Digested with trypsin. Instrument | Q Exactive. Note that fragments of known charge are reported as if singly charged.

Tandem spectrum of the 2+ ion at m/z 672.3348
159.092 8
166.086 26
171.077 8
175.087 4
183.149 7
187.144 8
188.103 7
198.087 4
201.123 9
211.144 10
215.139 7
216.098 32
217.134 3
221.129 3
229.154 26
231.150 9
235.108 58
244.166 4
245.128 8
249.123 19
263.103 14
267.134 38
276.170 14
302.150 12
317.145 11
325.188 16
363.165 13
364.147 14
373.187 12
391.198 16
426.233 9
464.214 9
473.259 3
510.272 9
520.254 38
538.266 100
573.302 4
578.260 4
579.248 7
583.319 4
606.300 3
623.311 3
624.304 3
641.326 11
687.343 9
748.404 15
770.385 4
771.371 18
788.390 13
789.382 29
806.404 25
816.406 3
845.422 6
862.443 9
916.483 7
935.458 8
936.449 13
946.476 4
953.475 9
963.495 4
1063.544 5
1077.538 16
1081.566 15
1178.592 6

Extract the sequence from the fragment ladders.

The precursor m/z of 672.3348 at charge 2+ translates to a neutral mass of 1342.655 Da.

From a start of water plus a proton (19.018), the y ions read from the C-terminal end:
y1 166.086: +147.068 = F
y2 267.134: +101.048 = T
y(n) 806.404: +539.270 = unidentified residues
y(n) 953.475: +147.071 = F
y(n) 1081.566: +128.091 = K
What is left from the last y ion to MH+: 262.10 = tentatively D + F, or M + M, order unknown

Take a proton (1.007) as the start and read the b series from the N-terminus:
b2 263.103: +262.096 = tentatively D + F, or M + M, order unknown
b3 391.198: +128.095 = K
b4 538.266: +147.068 = F
b6 748.404: +210.138 = tentatively L/I + P, order unknown
b7 862.443: +114.039 = N
b8 963.495: +101.052 = T
b9 1077.538: +114.043 = N
b10 1178.592: +101.054 = T
Delta mass, final b ion to full peptide (MH+ minus water): 147.06 = F

Sequence with mass gaps: (262.096 Da)KF(210.138 Da)NTNTF.

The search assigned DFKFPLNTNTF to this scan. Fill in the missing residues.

The gap of 262.096 is DF, calculated 262.095.
The gap of 210.138 is PL, calculated 210.137.
Whole peptide: calculated 1342.656 Da, measured 1342.655.

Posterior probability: 99%
Annotated peaks: 166.086 = y1 | 183.149 = internal PL-CO | 188.103 = internal NT-CO | 198.087 = internal NT-H2O | 211.144 = internal PL | 216.098 = internal NT | 217.134 = internal FP-CO | 235.108 = a2 | 245.128 = internal FP | 249.123 = y2-H2O | 263.103 = b2 | 267.134 = y2 | 276.170 = internal FK | 317.145 = internal TNT | 325.188 = internal PLN | 363.165 = y3-H2O | 364.147 = y3-NH3 | 373.187 = b3-H2O | 391.198 = b3 | 426.233 = internal PLNT | 464.214 = y4-H2O | 510.272 = a4 | 520.254 = b4-H2O | 538.266 = b4 | 578.260 = y5-H2O | 641.326 = internal PLNTNT | 748.404 = b6 | 788.390 = y7-H2O | 789.382 = y7-NH3 | 806.404 = y7 | 845.422 = b7-NH3 | 862.443 = b7 | 935.458 = y8-H2O | 936.449 = y8-NH3 | 946.476 = b8-NH3 | 953.475 = y8 | 963.495 = b8 | 1077.538 = b9 | 1081.566 = y9 | 1178.592 = b10